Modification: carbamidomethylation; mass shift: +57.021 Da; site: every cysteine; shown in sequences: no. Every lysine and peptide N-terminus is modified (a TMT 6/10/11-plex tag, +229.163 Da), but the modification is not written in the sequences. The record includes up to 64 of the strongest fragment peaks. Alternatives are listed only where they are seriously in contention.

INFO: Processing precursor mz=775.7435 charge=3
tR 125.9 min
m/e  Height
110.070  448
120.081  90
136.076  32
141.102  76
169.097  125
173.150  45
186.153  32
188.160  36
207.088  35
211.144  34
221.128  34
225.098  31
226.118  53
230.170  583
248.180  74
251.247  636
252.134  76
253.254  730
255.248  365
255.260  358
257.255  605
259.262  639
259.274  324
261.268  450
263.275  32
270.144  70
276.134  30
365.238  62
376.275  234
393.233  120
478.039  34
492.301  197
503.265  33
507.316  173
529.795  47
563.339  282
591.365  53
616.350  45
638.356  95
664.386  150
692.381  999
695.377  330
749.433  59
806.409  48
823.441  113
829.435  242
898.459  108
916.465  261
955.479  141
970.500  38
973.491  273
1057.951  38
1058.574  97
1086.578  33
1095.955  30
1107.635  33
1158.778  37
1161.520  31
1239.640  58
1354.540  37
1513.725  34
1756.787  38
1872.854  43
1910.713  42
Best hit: YVAEHSGLPATFQGMMK
Match probability: 99%
Error: +1.0 ppm
Cleavages seen: 14 of 16
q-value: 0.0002
Source protein: acid phosphatase (MGAL_10B082064, A0A8B6FCM2)
Position in protein: 183-199
Stretches of unproven order: P9-T11
Peak identities: 110.07 is H immonium; 120.08 is F immonium; 136.08 is Y immonium; 141.10 is internal-PA-CO; 169.10 is internal-PA; 207.09 is internal-HS-H2O; 211.14 is internal-LP; 225.10 is internal-HS; 230.17 is cleaved tag; 252.13 is internal-PAT-H2O; 270.14 is internal-PAT; 276.13 is internal-FQ; 365.24 is a1; 376.28 is y1; 393.23 is b1; 492.30 is b2; 507.32 is y2; 563.34 is b3; 638.36 is y3; 664.39 is a4; 692.38 is b4; 695.38 is y4; 806.41 is y5-NH3; 823.44 is y5; 829.44 is b5; 898.46 is b6-H2O; 916.47 is b6; 955.48 is b7-H2O; 970.50 is y6; 973.49 is b7; 1086.58 is b8; 1239.64 is y9

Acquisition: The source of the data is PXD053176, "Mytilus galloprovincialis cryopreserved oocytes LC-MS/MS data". The sample is from Mytilus galloprovincialis. Sample conditions: material: oocytes; multiplexed conditions: seawater control, DMSO 1.5 M, ethylene glycol 1.5 M, each cryoprotectant with flash freezing or monitored slow freezing; fraction: 7. Cleaved with trypsin. Note that the instrument was LTQ Orbitrap Elite.